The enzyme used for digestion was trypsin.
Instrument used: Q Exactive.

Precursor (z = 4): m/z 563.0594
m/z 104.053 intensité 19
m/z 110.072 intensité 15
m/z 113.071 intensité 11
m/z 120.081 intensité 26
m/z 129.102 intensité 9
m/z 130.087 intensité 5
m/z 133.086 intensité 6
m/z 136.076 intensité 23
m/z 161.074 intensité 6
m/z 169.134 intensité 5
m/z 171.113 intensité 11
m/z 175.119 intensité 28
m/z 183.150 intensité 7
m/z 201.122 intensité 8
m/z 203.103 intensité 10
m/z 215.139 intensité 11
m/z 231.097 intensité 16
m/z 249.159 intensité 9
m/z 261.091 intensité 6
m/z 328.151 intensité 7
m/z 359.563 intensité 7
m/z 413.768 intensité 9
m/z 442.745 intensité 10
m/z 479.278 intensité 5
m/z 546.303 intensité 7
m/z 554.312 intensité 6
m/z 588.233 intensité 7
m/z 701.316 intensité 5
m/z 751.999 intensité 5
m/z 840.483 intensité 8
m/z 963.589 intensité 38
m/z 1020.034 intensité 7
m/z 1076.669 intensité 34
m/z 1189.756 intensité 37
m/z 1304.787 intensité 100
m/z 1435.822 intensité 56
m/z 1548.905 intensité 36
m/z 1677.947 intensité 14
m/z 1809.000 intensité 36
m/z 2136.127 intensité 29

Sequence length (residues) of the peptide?
A total of 19 residues.

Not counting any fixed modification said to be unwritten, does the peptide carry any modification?
No modification to report.

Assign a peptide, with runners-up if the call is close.
LPTEMELMDILHVSRPVLR
Confidence: 99%

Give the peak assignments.
175.119 -> y1, 413.768 -> y7 2+, 963.589 -> y8, 1076.669 -> y9, 359.563 -> y9 3+, 1189.756 -> y10, 1304.787 -> y11, 1435.822 -> y12, 479.278 -> y12 3+, 1548.905 -> y13, 1677.947 -> y14, 1809.000 -> y15, 1020.034 -> y17 2+, 2136.127 -> y18, 701.316 -> b6, 183.150 -> a2, 203.103 -> int. TE-CO, 231.097 -> int. TE, 261.091 -> int. EM, 328.151 -> int. PTE, 588.233 -> int. PTEME, 104.053 -> M immonium, 110.072 -> H immonium

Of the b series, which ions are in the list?
b6.

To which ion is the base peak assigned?
m/z 1304.787 = y11; the last 11 residues (DILHVSRPVLR), charge 1+.